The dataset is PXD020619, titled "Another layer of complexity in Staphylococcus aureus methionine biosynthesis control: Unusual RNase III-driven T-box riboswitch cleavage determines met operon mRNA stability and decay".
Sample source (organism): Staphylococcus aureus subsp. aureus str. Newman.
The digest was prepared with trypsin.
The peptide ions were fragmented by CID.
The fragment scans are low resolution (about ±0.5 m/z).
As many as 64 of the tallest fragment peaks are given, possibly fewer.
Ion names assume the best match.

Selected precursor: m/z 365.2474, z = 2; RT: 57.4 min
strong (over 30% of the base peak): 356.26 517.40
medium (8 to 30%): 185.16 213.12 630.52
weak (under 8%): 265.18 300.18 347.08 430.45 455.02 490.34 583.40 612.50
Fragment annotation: 517.40 y5, 630.52 y6 +L, 213.12 b2 +VL, 300.18 b3 +S, 583.40 b6 +GLI, 185.16 a2, 356.26 precursor-H2O²⁺
Ranking:
- VLSGLIK, probability 0.99
Modifications: none
Chemical formula: C34H64N8O9
Calculated monoisotopic mass: 728.4796 Da
Precursor error: +0.9 ppm
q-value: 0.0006
Order not fixed by the main ion series: G4-I6